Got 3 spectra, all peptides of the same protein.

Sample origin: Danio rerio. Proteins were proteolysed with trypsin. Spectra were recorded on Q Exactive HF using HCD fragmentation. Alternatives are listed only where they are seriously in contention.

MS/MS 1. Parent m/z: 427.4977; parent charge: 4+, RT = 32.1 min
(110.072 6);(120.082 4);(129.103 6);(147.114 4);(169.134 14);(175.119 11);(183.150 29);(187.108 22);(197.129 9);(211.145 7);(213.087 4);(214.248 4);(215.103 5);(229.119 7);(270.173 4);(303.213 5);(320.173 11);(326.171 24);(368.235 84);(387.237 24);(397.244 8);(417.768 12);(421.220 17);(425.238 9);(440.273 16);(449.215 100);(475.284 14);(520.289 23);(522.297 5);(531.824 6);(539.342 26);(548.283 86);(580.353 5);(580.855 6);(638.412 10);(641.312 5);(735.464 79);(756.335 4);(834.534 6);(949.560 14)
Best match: RYEVPIDVPVVHKR
Chance of being right: 0.99
Also possible: n/a
Assignments: b3 = 449.215, b4 = 548.283, y6(2+) = 368.235, y6 = 735.464, int. PI-28 = 183.150, y4 = 539.342, int. EVP = 326.171, y10(3+) = 387.237, a4 = 520.289, int. DV-28 = 187.108, a3 = 421.220, y3 = 440.273, y8(2+) = 475.284, y8 = 949.560, int. VP-28 = 169.134, y7(2+) = 417.768, y1 = 175.119, b2 = 320.173, y5 = 638.412, int. VP = 197.129, int. VPID = 425.238, int. EV = 229.119, int. PI = 211.145, y9(2+) = 531.824, y7 = 834.534, immonium H = 110.072, y10(2+) M+1 = 580.855, y2 = 303.213, int. PIDVP = 522.297, y10(2+) = 580.353, int. DV = 215.103, y4(2+) = 270.173

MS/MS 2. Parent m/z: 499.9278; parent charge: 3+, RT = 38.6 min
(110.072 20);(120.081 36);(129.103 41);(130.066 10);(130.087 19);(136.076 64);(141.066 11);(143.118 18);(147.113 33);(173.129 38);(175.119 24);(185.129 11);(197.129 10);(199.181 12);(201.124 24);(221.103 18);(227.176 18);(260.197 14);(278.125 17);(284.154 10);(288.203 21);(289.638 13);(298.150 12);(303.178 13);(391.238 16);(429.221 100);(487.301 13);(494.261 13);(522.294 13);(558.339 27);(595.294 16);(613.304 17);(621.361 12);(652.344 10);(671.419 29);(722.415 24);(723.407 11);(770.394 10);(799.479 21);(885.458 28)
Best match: RASNPSYTVDFIK
Chance of being right: 0.99
Also possible: n/a
Assignments: b4 = 429.221, immonium Y = 136.076, y1-18 = 129.103, int. TV-28 = 173.129, immonium F = 120.081, y1 = 147.113, y6 = 722.415, int. TV = 201.124, y1-17 = 130.087, b6 = 613.304, b6-18 = 595.294, y2 = 260.197, y4 = 522.294, b3-17 = 298.150, y5 = 621.361

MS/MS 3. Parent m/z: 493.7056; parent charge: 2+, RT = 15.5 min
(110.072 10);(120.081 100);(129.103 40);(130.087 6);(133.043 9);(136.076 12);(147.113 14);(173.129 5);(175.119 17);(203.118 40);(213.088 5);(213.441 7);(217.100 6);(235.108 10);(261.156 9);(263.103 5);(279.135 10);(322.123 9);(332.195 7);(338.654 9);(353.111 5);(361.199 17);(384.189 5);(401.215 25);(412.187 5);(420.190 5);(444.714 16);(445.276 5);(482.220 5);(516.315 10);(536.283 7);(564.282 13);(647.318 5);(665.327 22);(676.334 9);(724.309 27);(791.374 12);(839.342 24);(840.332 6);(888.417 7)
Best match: FDC[Carbamidomethyl]YPER
Chance of being right: 0.99
Also possible: n/a
Assignments: immonium F = 120.081, y5 = 724.309, y3 = 401.215, y6 = 839.342, y1 = 175.119, y4 = 564.282, immonium Y = 136.076, a2 = 235.108, immonium C(cam) = 133.043, b2 = 263.103, y3-17 = 384.189

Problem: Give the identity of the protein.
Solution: Lysosomal alpha-glucosidase isoform X1 (gaa2, A0A8M3AXU8).

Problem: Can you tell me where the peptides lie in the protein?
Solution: FDCYPER (120-126), RYEVPIDVPVVHKR (222-235), RASNPSYTVDFIK (235-247).

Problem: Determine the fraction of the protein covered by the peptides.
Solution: The peptides include 33 of the 966 residues of the protein (3%).